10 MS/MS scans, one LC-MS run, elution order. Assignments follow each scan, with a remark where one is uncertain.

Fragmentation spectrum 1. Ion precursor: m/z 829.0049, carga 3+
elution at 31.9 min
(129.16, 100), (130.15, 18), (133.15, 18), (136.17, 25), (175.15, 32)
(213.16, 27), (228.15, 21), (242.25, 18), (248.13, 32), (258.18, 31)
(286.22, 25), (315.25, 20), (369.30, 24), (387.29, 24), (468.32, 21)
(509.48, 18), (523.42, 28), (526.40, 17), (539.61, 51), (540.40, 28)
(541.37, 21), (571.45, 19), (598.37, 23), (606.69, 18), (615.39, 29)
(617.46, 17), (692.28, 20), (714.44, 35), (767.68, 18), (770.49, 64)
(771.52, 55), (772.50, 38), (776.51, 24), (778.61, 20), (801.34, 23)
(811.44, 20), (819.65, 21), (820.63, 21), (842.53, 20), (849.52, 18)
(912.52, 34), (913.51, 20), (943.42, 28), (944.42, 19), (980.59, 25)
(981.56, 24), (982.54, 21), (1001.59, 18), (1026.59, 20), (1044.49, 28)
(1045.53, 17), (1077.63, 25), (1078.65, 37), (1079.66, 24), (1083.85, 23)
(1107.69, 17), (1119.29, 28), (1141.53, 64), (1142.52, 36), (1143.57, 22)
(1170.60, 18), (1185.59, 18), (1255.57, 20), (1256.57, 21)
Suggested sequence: SC(+57.02)ADGFYKHYNPTNDEYSC(+57.02)R selected as M+1, 0.98
Fragment annotation:
136.17  immonium Y
175.15  y1
248.13  b2
571.45  y9^2
615.39  b10^2
714.44  y5
778.61  y12^2
801.34  b7
842.53  y13^2
943.42  y7
944.42  y7 13C
1044.49  y8
1045.53  y8 13C
1083.85  y17^2
1119.29  y18^2
1141.53  y9
1142.52  y9 13C
1255.57  y10

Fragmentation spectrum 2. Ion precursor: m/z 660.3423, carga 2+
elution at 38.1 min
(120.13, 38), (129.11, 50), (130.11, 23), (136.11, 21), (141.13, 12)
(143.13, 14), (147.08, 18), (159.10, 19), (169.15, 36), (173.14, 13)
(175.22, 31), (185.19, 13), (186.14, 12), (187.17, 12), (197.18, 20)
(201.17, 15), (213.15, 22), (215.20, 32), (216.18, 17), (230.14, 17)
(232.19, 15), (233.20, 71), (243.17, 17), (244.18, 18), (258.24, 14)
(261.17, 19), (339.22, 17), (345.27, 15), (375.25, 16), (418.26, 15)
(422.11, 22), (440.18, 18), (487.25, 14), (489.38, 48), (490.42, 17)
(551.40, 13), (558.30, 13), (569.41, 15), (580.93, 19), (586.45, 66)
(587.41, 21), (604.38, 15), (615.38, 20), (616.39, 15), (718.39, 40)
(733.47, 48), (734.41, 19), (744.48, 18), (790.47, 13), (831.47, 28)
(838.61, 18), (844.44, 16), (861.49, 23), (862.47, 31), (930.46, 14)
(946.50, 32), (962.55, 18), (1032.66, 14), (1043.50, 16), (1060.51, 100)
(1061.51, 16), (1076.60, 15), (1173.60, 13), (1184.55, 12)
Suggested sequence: ELNTQFPNSIR selected as M+1, 0.99
Fragment annotation:
120.13  immonium F
175.22  y1
215.20  a2
243.17  b2
339.22  b3-18
375.25  y3
489.38  y4
490.42  y4 13C
569.41  y5-17 or b5-17
586.45  y5
587.41  y5 13C
733.47  y6
734.41  y6 13C
861.49  y7
962.55  y8
1076.60  y9

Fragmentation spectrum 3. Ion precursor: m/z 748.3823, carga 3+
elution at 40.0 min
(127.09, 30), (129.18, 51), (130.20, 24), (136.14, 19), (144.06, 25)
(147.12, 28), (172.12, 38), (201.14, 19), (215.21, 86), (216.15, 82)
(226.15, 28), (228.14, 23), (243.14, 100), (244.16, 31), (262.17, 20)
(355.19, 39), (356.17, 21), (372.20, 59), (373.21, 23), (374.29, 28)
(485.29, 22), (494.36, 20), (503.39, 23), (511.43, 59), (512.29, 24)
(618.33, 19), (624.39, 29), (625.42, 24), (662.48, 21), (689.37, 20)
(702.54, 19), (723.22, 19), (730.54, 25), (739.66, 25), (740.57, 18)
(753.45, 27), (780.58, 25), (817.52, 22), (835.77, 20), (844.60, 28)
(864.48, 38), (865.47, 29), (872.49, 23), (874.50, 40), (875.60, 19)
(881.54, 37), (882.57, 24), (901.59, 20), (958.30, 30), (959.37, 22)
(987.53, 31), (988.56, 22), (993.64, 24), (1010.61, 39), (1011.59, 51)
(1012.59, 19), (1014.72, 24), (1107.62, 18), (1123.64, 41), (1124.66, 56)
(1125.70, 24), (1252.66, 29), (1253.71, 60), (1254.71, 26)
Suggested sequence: unassigned

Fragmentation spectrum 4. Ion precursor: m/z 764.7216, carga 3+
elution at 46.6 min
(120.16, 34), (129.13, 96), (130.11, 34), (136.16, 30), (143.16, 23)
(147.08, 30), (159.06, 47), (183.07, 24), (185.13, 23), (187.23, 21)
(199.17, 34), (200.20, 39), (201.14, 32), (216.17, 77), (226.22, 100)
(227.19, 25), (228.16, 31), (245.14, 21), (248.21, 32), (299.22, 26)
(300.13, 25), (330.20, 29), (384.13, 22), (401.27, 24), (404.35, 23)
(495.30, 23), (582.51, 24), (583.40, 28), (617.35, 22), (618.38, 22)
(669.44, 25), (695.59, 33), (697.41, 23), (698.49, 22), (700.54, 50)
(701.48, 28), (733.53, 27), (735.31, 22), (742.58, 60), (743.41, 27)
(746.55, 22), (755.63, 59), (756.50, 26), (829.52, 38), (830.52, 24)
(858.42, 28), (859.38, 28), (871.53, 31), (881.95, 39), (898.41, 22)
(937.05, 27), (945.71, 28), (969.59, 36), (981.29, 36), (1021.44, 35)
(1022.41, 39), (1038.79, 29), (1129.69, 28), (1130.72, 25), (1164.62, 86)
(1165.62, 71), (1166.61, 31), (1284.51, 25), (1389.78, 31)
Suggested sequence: TNNAQVSWPKPTFSDNVGVTK selected as M+2, 0.98
Fragment annotation:
120.16  immonium F
129.13  y1-18
147.08  y1
159.06  immonium W
216.17  b2
248.21  y2
330.20  b3
384.13  b4-17
401.27  b4
404.35  y4
617.35  y6
695.59  y13^2
697.41  b7-18
881.95  y16^2
945.71  y17^2
981.29  y18^2
1022.41  b19^2
1164.62  y11
1165.62  y11 13C
1389.78  y13

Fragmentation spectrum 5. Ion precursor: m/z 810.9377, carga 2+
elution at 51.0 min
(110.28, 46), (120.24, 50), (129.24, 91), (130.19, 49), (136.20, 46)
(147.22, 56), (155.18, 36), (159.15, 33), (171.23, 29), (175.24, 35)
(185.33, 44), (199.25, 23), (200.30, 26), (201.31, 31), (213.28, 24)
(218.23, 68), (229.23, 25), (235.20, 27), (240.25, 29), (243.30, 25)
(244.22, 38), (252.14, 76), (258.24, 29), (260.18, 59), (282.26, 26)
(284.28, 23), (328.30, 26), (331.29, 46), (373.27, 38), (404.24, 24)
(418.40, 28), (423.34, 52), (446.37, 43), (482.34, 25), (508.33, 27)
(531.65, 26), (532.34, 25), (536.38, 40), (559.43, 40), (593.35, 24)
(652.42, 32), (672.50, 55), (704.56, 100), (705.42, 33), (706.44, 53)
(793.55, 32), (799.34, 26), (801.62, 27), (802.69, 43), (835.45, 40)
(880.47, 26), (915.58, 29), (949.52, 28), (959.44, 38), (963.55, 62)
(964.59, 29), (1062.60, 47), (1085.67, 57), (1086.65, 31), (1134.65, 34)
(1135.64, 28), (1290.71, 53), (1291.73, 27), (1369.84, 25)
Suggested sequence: VC(+57.02)LINASTTGTEILK selected as M+1, 0.45 or DLRYC(+57.02)IQILDALK, 0.25 or something else, 0.30
More than one peptide fits the precursor and some of the fragments.
Fragment annotation, taking the likeliest candidate:
129.24  y1-18
147.22  y1
243.30  y2-17
260.18  b2 or y2
373.27  b3 or y3
801.62  precursor-18^2
949.52  y9
1134.65  y11
1135.64  y11 13C

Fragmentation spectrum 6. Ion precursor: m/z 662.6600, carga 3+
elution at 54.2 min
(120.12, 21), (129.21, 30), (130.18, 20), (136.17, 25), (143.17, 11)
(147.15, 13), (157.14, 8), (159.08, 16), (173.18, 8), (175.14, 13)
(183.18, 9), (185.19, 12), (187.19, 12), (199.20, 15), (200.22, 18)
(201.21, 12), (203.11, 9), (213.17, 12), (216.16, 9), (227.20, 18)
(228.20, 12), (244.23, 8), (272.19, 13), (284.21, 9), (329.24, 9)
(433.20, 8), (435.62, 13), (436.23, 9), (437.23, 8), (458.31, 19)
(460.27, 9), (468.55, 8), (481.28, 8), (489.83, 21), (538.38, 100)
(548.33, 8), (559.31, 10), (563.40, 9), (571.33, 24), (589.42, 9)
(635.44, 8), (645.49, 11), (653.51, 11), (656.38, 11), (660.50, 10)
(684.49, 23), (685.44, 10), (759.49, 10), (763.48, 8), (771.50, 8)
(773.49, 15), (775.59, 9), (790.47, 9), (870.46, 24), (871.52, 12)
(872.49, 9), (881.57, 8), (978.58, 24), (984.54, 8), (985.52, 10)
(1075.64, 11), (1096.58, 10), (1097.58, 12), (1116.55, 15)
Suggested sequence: (+57.02)-REDLLSDDDPDVVEALK, 0.55 or RE(+57.02)DLLSDDDPDVVEALK, 0.10 or RED(+57.02)LLSDDDPDVVEALK, 0.05 or something else, 0.30
The fragments leave the site open.
Fragment annotation, taking the likeliest candidate:
129.21  y1-18
147.15  y1
458.31  b3
460.27  y4
571.33  b4
684.49  b5
685.44  b5 13C
771.50  b6
773.49  y7
870.46  y8
871.52  y8 13C
985.52  y9
1116.55  b9

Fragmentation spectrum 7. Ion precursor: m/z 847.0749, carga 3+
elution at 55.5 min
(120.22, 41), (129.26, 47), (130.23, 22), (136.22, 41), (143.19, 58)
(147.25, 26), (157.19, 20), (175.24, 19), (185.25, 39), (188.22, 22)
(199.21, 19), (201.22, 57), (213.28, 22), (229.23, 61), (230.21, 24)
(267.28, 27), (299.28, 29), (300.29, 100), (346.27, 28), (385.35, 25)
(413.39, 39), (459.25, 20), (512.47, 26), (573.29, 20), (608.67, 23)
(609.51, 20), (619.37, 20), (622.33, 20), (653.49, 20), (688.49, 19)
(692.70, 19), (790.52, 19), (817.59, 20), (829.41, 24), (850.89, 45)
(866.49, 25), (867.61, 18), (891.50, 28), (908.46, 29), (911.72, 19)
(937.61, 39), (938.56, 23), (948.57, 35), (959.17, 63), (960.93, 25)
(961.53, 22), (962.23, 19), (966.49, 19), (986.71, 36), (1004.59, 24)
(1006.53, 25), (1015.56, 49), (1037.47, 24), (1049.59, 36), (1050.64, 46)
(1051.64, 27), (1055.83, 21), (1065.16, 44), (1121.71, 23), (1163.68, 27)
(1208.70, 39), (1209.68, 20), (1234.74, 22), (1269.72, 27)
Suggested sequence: (+57.02)-LQC(+57.02)C(+57.02)PTSDGSAAAILASEEFVKK, 0.40 or something else, 0.60
Fragment annotation:
120.22  immonium F
129.26  y1-18
143.19  a1
147.25  y1
299.28  b2
459.25  b3
619.37  b4
653.49  y12^2 or b12^2
790.52  y22^3
817.59  b6
866.49  y7
937.61  y8
938.56  y8 13C
960.93  y19^2
1050.64  y9
1051.64  y9 13C
1163.68  y10 or b10
1234.74  y11

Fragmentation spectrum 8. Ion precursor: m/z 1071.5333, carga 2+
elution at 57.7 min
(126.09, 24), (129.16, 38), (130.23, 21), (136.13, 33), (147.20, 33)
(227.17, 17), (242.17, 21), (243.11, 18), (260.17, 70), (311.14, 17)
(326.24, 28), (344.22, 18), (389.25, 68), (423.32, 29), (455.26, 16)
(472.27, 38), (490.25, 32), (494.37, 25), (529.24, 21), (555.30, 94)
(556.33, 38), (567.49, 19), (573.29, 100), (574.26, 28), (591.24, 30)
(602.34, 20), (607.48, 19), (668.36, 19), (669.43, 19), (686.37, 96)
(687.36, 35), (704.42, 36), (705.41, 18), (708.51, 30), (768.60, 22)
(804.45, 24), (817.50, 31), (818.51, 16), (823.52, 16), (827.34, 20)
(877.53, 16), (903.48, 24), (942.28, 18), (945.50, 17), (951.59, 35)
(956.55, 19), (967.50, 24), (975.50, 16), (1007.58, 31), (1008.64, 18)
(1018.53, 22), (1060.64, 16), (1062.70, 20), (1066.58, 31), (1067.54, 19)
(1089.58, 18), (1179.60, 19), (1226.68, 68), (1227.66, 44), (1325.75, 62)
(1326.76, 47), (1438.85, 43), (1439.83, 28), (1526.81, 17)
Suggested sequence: (+57.02)-SDETTLLVC(+57.02)DKDTLAYLK, 0.75 or something else, 0.25
Fragment annotation:
129.16  y1-18
136.13  immonium Y
147.20  y1
242.17  b2-18
260.17  b2
389.25  b3
423.32  y3
472.27  b4-18
490.25  b4
494.37  y4
573.29  b5-18
574.26  b5-18 13C
591.24  b5
607.48  y5
686.37  b6-18
687.36  b6-18 13C
704.42  b6
705.41  b6 13C
708.51  y6
768.60  b13^2
817.50  b7
818.51  b7 13C
823.52  y7
827.34  y14^2
877.53  y15^2
942.28  y16^2 or b16^2
951.59  y8
1062.70  precursor-18^2
1066.58  y9
1067.54  y9 13C
1226.68  y10
1227.66  y10 13C
1325.75  y11
1326.76  y11 13C
1438.85  y12
1439.83  y12 13C

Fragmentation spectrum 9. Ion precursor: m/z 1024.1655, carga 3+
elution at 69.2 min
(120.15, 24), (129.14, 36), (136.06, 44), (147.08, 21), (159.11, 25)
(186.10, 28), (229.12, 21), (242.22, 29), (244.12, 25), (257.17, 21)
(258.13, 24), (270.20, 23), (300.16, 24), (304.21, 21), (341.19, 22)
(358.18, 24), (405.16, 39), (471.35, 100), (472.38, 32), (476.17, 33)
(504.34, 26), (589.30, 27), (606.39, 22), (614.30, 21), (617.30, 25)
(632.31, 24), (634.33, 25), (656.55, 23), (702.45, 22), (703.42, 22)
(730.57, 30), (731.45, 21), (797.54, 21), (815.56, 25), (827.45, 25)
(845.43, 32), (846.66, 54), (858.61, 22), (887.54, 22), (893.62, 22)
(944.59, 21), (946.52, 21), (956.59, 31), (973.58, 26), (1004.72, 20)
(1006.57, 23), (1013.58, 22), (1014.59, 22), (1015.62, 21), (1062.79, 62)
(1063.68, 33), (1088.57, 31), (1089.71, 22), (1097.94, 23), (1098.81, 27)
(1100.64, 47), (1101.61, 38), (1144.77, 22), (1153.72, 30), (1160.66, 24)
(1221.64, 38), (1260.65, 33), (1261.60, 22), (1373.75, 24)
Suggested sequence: GDGQYLIQAPDGYPFVLFDKDSGDPVQK selected as M+1, 0.99
Fragment annotation:
120.15  immonium F
129.14  y1-18
136.06  immonium Y
147.08  y1
257.17  y2-18
341.19  b4-17
358.18  b4
471.35  y4
472.38  y4 13C
617.30  b6-17
634.33  b6
730.57  y7
827.45  y8-18
845.43  y8
846.66  y15^2
946.52  b9
956.59  y17^2
973.58  y9
1062.79  y19^2
1088.57  y10
1089.71  y10 13C
1097.94  y20^2

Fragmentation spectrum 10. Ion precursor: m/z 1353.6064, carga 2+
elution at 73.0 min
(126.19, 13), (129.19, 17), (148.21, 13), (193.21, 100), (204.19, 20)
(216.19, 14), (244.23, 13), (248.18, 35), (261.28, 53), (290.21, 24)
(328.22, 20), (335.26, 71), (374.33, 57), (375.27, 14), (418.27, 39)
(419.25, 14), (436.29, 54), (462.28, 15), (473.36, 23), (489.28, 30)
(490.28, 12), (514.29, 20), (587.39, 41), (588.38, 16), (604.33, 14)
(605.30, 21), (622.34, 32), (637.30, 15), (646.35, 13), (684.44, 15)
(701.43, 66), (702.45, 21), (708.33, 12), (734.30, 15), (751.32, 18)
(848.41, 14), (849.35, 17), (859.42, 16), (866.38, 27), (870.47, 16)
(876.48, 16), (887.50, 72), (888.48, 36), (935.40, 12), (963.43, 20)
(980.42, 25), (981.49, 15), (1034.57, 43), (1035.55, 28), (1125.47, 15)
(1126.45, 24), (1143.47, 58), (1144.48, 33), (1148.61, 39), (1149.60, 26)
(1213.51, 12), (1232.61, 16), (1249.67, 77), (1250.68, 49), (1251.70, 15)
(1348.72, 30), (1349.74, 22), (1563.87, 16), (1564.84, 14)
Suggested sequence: (+57.02)-YNTADEDNYSQVTNFWNNVLNK, 0.50 or something else, 0.50
Fragment annotation:
129.19  y1-18
193.21  a1
244.23  y2-17
261.28  y2
335.26  b2
374.33  y3
375.27  y3 13C
418.27  b3-18
436.29  b3
473.36  y4
489.28  b4-18
587.39  y5
588.38  y5 13C
604.33  b5-18
605.30  b5-17
622.34  b5
684.44  y6-17
701.43  y6
702.45  y6 13C
734.30  b6-17
751.32  b6
848.41  b7-18
849.35  b7-17
866.38  b7
870.47  y7-17
887.50  y7
888.48  y7 13C
963.43  b8-17
980.42  b8
981.49  b8 13C
1034.57  y8
1035.55  y8 13C
1125.47  b9-18
1126.45  b9-17
1143.47  b9
1144.48  b9 13C
1148.61  y9
1149.60  y9 13C
1213.51  b10-17
1232.61  y10-17
1249.67  y10
1250.68  y10 13C
1348.72  y11
1349.74  y11 13C
1563.87  y13
1564.84  y13 13C

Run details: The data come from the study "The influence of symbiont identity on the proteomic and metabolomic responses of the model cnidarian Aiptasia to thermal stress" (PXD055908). Biological source: Exaiptasia diaphana. The study asks how the identity of the dinoflagellate symbiont (native Breviolum minutum versus non-native Symbiodinium microadriaticum or Durusdinium trenchii) shapes the host proteome and metabolome response of the anemone Aiptasia to heat stress. Inoculated anemones were kept at control temperature or ramped to 32 °C, with 5 replicate jars per symbiont and temperature, and the host fraction was analysed. Protease: trypsin. Recorded with HCD fragmentation (instrument: Orbitrap Fusion Lumos). Fragment tolerance: 0.5 m/z.